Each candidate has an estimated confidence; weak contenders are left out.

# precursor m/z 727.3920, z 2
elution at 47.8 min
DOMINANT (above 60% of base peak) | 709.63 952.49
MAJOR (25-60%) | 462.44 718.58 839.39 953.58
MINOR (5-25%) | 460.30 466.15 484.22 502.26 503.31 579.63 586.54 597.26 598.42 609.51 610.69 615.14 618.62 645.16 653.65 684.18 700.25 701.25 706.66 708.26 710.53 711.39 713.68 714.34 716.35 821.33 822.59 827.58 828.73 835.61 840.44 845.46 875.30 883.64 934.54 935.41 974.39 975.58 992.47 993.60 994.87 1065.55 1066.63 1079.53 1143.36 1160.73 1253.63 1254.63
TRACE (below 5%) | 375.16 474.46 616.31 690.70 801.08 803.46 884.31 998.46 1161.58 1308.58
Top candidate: VTSTLLETFSVEK
Probability correct: 99%
Mass error: -1.2 ppm; Share of listed intensity explained: 46%; Order taken from the database: V1-T2, S3-T4, E7-T8, V11-K13
Fragment annotation: 375.16 [y3]; 462.44 [y4]; 839.39 [y7]; 952.49 [y8]; 1065.55 [y9]; 1253.63 [y11]; 502.26 [b5]; 845.46 [b8]; 992.47 [b9]; 1079.53 [b10]; 821.33 [y7-18]; 934.54 [y8-18]; 935.41 [y8-17]; 484.22 [b5-18]; 597.26 [b6-18]; 716.35 [a7]; 718.58 [precursor-18^2]; 840.44 [y7 iso1]; 953.58 [y8 iso1]; 993.60 [b9 iso1]; 1066.63 [y9 iso1]

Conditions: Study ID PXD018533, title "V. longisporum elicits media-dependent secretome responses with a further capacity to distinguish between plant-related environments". Material from Verticillium longisporum was analysed. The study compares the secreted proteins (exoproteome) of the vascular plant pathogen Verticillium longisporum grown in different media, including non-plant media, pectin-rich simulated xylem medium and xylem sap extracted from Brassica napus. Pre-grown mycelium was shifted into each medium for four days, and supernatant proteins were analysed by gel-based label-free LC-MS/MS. Protein cleavage by trypsin. The fragmentation method was CID, and the measurements were made on LTQ Orbitrap Velos. MS2 resolution: low (0.5 m/z tolerance).